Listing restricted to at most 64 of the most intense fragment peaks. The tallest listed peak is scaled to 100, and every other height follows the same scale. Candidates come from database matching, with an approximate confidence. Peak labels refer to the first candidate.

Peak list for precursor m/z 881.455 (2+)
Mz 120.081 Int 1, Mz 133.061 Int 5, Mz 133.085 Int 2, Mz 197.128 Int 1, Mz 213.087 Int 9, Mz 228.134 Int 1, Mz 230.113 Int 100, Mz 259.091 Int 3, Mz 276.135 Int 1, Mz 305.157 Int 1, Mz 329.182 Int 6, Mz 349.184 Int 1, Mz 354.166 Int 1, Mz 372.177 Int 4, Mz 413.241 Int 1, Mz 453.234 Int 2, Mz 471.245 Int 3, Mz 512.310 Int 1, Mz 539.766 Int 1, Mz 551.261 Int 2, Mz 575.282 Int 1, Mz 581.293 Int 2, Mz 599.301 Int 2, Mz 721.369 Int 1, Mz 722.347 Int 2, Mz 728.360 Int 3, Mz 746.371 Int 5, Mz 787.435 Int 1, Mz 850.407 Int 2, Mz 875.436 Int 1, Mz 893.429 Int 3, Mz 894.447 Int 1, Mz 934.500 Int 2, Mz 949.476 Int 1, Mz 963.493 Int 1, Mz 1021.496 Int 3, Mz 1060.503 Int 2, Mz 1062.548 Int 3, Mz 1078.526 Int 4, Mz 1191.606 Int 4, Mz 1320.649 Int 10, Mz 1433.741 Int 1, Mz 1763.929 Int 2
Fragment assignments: {"y(1)": 133.061, "y(2)": 230.113, "y(3)": 329.182, "b(2)": 259.091, "b(3)": 372.177, "b(4)": 471.245, "b(5)": 599.301, "b(6)": 746.371, "b(8)": 1021.496, "b(9)": 1078.526, "b(10)": 1191.606, "b(11)": 1320.649, "b(12)": 1433.741, "y(2)-17": 213.087, "b(3)-18": 354.166, "b(4)-18": 453.234, "b(5)-18": 581.293, "b(6)-18": 728.360, "b(7)-18": 875.436, "b(9)-18": 1060.503, "internal-VP": 197.128, "internal-VQ": 228.134, "internal-QF": 276.135, "internal-GLEI": 413.241, "internal-QFFQ": 551.261, "F immonium": 120.081}
Rank 1: EEIVQFFQGLEIVPN
Match probability: 99%
Calculated monoisotopic mass: 1760.8985 Da
Share of listed intensity explained: 86%
Cleavages seen: 12 of 14
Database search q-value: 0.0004
Protein's organism: Homo sapiens
Neutral mass: 1760.895 Da
Cleavage: one end was not made by the enzyme

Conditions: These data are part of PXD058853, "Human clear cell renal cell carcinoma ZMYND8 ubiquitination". The sample is from Homo sapiens. The study asks how the ubiquitin ligase adaptor SPOP modifies ZMYND8 in clear cell renal cell carcinoma and drives mTOR inhibitor resistance. For this dataset, tagged ZMYND8 was co-expressed with ubiquitin and SPOP in 293T cells and immunopurified (anti-HA or anti-Flag) to map ubiquitination sites. The sample: strain: HEK293T; material: cell lysate immunoprecipitate; genotype: overexpression of tagged ZMYND8, ubiquitin and SPOP. Protein digestion was performed with trypsin. Acquisition was done on LTQ Orbitrap Elite. Fragment m/z values are singly charged equivalents where a charge could be assigned, and as recorded otherwise.